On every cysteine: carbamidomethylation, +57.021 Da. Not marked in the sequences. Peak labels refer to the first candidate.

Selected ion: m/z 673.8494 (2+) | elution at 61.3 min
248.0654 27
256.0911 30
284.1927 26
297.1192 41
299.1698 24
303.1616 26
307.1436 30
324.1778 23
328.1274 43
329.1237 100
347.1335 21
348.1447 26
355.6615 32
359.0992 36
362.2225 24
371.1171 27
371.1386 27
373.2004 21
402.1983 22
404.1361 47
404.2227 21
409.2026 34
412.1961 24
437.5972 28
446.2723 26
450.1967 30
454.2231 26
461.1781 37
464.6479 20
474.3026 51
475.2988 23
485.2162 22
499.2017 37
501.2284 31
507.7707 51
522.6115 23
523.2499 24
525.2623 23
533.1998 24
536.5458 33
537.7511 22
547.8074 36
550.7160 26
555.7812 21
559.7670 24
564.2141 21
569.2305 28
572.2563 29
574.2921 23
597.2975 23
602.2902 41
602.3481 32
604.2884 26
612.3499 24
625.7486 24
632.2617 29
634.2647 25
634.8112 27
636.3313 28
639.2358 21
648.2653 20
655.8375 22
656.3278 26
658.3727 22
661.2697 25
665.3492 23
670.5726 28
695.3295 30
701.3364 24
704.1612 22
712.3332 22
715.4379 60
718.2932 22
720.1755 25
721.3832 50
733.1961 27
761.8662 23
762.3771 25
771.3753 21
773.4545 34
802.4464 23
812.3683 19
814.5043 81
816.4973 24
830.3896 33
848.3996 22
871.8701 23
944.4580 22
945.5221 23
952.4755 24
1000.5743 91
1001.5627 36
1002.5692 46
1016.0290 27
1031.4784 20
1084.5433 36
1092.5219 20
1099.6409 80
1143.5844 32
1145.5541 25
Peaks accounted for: 474.3026 = y4, 602.3481 = y5, 715.4379 = y6, 814.5043 = y7, 1000.5743 = y9, 1099.6409 = y10, 248.0654 = b2, 347.1335 = b3, 533.1998 = b5, 632.2617 = b6, 329.1237 = b3-H2O, 665.3492 = prec-NH3++
Likeliest peptide: CSVGEVLQSVLR (prob. 55%)
Measured neutral mass: 1345.684 Da

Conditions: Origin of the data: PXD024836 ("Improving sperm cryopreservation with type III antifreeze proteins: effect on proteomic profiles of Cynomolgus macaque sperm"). The study asks how antifreeze protein III (AFP III) protects cynomolgus macaque sperm during cryopreservation. Sperm proteomes of three groups were compared: fresh sperm, sperm frozen-thawed without AFP III, and sperm frozen-thawed with 0.1 µg/ml AFP III. Sample conditions: organism: Macaca fascicularis; material: sperm. Protein cleavage by trypsin. Acquisition instrument: timsTOF Pro.